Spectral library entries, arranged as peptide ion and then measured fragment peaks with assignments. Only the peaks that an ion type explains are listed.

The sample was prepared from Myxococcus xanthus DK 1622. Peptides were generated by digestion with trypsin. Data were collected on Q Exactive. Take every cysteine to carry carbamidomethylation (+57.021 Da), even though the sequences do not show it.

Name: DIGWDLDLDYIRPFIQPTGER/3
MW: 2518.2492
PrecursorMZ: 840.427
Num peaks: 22
175.119 17 y1
201.124 100 a2
216.114 14 int(GW-CO)
217.134 17 int(PF-CO)
229.118 26 b2
244.110 15 int(GW)
245.129 12 int(PF)
286.140 11 b3
358.214 3 int(PFI)
359.135 15 int(GWD)
444.223 8 y4-H2O
542.255 3 y5-NH3
600.827 3 y10(2+)
657.369 4 y11(2+)
738.902 29 y12(2+)
796.423 17 y13(2+)
852.956 40 y14(2+)
910.468 34 y15(2+)
967.013 29 y16(2+)
1024.529 65 y17(2+)
1044.540 15 y9
1146.077 46 y19(2+)
Estimated confidence: 99%

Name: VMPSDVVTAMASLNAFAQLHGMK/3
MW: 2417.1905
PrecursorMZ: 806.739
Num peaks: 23
203.121 100 a2
231.117 21 b2
282.108 17 int(PSD-H2O)
300.119 83 int(PSD)
335.175 25 y3
399.188 66 int(PSDV)
472.233 30 y4
498.256 37 int(PSDVV)
585.318 21 y5
629.303 9 b6
713.376 20 y6
784.410 38 y7
845.927 9 y16(2+)
931.481 44 y8
1002.518 32 y9
1094.542 9 y21(2+)
1116.562 54 y10
1229.643 17 y11
1316.680 32 y12
1387.718 30 y13
1518.760 16 y14
1589.779 13 y15
1690.845 20 y16
Estimated confidence: 99%